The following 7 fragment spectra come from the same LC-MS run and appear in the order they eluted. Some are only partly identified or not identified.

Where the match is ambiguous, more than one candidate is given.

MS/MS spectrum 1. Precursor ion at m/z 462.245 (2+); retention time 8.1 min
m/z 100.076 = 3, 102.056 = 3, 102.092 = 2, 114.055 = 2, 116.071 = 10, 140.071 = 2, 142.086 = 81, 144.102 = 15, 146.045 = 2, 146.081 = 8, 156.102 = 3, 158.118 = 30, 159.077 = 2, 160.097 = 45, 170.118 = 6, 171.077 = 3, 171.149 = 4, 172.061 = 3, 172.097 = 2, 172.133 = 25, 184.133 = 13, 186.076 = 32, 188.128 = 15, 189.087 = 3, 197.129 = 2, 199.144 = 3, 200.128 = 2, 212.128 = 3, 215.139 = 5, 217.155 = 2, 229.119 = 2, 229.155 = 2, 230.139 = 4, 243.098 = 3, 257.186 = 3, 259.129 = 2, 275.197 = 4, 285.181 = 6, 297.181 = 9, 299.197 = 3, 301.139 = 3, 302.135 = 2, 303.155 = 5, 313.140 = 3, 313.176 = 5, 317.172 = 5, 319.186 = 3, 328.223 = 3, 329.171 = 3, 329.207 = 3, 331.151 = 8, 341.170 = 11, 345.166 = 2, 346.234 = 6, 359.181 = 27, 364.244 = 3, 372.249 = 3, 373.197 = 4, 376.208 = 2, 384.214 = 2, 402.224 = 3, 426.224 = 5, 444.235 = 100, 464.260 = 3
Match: no reliable match

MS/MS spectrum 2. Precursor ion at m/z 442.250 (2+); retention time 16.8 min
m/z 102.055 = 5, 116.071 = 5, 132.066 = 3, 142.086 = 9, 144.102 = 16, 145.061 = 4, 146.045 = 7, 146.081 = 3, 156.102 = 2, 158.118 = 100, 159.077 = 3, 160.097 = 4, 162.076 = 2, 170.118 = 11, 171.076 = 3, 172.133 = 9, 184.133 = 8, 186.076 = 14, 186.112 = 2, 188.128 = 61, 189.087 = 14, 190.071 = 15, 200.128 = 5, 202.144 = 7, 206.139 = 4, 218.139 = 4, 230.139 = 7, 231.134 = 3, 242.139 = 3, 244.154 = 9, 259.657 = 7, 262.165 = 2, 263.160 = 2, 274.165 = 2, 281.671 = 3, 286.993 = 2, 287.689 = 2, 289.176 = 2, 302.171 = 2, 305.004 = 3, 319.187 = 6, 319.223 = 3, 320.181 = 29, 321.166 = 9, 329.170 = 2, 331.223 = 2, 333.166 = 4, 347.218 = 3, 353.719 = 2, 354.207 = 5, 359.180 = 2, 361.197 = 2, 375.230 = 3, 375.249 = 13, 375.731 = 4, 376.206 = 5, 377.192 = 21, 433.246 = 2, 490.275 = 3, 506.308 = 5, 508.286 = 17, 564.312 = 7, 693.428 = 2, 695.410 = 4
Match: no confident match

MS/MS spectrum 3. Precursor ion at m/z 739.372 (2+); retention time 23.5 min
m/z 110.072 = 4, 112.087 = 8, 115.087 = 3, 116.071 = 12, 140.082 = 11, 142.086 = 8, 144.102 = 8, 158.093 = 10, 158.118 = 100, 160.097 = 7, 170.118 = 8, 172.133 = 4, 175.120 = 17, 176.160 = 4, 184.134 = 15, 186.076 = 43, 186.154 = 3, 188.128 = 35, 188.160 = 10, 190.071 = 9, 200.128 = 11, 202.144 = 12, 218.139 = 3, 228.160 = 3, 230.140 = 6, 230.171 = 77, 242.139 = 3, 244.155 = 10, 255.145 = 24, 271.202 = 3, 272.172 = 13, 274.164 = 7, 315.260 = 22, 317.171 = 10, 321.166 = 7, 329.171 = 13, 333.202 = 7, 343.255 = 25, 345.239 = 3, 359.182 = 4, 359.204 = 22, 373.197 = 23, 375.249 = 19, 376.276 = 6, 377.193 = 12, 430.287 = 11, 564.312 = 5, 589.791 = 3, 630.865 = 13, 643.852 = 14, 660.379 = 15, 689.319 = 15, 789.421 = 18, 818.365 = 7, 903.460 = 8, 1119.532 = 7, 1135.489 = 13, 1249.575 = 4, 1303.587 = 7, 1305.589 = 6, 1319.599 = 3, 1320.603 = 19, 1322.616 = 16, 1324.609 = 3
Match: (+229.16)-LSTEENSESPR
ID confidence: 0.99
Other possibilities: n/a
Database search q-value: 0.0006
Ion assignments: 175.120 -> y1, 272.172 -> y2, 359.204 -> y3, 689.319 -> y6, 818.365 -> y7, 1135.489 -> y10, 343.255 -> b1, 430.287 -> b2, 660.379 -> b4, 789.421 -> b5, 903.460 -> b6, 1119.532 -> b8, 158.093 -> y1-NH3, 255.145 -> y2-NH3, 315.260 -> a1, 112.087 -> imm. R-NH3, 230.171 -> intact tag

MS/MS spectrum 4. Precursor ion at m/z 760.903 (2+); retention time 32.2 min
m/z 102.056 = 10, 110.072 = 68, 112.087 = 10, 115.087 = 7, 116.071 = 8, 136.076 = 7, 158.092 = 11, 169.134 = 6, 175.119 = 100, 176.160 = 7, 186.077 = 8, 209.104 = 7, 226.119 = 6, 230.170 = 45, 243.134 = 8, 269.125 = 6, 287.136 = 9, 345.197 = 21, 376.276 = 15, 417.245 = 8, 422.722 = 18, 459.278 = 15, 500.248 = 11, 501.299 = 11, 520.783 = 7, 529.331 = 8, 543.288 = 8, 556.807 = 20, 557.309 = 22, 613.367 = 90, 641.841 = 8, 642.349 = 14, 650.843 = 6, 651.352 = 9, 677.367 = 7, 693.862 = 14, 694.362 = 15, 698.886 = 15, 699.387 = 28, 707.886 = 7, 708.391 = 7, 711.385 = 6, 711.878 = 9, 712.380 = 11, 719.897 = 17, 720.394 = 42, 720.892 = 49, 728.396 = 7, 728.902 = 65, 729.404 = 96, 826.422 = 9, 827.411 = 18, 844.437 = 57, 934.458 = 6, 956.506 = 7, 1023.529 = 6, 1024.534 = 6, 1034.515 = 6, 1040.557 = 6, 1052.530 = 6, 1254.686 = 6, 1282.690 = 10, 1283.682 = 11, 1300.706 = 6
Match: (+229.16)-DRVEDLM(+15.99)LER
ID confidence: 0.98
Other possibilities: n/a
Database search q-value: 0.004
Ion assignments: 175.119 -> y1, 417.245 -> y3, 677.367 -> y5, 345.197 -> b1, 501.299 -> b2, 729.404 -> b4, 844.437 -> b5, 422.722 -> b5++, 158.092 -> y1-NH3, 287.136 -> y2-NH3, 613.367 -> y5-CH4SO, 728.396 -> y6-CH4SO, 956.506 -> y8-CH4SO, 712.380 -> b4-NH3, 826.422 -> b5-H2O, 827.411 -> b5-NH3, 1040.557 -> b7-CH4SO, 1282.690 -> b9-CH4SO, 728.902 -> precursor-CH4SO++, 500.248 -> int(RVED), 102.056 -> imm. E, 112.087 -> imm. R-NH3, 230.170 -> intact tag, 1283.682 -> b9-CH4SO M+1

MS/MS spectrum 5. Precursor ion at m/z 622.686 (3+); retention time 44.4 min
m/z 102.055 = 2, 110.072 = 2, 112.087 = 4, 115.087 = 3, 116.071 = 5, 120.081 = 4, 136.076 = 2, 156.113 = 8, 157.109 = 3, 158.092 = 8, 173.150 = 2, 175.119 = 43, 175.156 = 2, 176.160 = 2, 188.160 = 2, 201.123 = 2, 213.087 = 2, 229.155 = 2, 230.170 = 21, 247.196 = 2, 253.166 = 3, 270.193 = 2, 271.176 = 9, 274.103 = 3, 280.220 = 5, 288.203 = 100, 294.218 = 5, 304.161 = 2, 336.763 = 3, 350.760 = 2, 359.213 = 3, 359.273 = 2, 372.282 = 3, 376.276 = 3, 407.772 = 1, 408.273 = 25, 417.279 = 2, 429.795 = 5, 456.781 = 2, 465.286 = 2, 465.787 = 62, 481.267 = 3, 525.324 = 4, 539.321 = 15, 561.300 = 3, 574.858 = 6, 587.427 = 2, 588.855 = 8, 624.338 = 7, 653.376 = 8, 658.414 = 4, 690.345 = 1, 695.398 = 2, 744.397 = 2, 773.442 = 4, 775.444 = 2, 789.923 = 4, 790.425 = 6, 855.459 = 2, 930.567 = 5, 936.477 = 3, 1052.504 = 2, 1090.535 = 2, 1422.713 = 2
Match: (+229.16)-K(+229.16)LDDFVETGDIR
ID confidence: 0.99
Other possibilities: n/a
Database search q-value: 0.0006
Ion assignments: 175.119 -> y1, 288.203 -> y2, 561.300 -> y5, 690.345 -> y6, 936.477 -> y8, 587.427 -> b1, 294.218 -> b1++, 350.760 -> b2++, 408.273 -> b3++, 930.567 -> b4, 465.787 -> b4++, 539.321 -> b5++, 588.855 -> b6++, 653.376 -> b7++, 789.923 -> b10++, 157.109 -> y1-H2O, 158.092 -> y1-NH3, 270.193 -> y2-H2O, 271.176 -> y2-NH3, 456.781 -> b4-H2O++, 274.103 -> int(TGD), 102.055 -> imm. E, 112.087 -> imm. R-NH3, 120.081 -> imm. F, 230.170 -> intact tag, 790.425 -> b10++ M+1

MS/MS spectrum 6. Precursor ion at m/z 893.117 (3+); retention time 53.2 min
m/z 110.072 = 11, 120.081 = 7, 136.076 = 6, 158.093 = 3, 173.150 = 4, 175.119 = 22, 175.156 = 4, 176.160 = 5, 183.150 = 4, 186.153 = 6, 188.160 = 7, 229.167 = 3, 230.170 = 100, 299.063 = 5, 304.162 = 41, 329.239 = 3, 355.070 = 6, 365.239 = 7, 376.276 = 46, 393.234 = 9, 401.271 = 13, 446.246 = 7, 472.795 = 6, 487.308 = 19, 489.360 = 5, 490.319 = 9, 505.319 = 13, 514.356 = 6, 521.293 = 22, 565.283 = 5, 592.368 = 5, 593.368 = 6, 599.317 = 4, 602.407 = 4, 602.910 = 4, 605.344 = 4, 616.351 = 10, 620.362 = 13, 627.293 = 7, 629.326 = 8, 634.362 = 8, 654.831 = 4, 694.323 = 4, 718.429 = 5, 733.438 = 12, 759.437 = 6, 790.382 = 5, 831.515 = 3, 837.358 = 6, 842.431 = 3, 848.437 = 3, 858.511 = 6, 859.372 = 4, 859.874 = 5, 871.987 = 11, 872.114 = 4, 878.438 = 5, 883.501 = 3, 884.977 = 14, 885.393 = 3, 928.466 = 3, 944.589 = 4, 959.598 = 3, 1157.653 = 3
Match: no confident match

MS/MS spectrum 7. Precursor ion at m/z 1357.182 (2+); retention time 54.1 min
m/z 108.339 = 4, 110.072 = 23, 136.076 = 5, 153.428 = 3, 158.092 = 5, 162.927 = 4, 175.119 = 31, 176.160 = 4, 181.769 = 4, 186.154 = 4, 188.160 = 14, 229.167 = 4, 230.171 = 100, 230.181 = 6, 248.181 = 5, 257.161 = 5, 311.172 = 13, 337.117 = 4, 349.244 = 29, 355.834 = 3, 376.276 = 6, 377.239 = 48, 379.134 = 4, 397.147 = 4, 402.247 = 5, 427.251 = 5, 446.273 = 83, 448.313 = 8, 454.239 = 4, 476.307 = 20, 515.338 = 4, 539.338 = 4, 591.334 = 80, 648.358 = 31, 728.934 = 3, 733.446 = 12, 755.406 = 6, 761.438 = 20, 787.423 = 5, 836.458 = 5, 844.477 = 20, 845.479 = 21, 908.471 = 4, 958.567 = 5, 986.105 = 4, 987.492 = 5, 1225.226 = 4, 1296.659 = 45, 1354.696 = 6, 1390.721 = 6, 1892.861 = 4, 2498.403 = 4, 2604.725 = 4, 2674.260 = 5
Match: (+229.16)-FVDGLM(+15.99)IHSGDPVNYYVDTAVR
ID confidence: 0.90
Other possibilities: n/a
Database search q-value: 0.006
Ion assignments: 175.119 -> y1, 446.273 -> y4, 1296.659 -> y11, 377.239 -> b1, 476.307 -> b2, 591.334 -> b3, 648.358 -> b4, 761.438 -> b5, 908.471 -> b6, 158.092 -> y1-NH3, 257.161 -> y2-NH3, 844.477 -> b6-CH4SO, 349.244 -> a1, 448.313 -> a2, 733.446 -> a5, 311.172 -> int(PVN), 397.147 -> int(HSGD), 110.072 -> imm. H, 136.076 -> imm. Y, 230.171 -> intact tag, 845.479 -> b6-CH4SO M+1

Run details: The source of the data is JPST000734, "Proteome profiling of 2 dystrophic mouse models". The biological source of the sample is Mus musculus. Experimental condition: strain: C57BL/6 background; material: tibialis anterior muscle; health: mixed: healthy and Duchenne muscular dystrophy models; time: 16 weeks of age; multiplexed genotypes: wild type, mdx, mdx52 (3 mice each); fraction: IEF fraction 31. Digested with trypsin. Instrument: Q Exactive, HCD.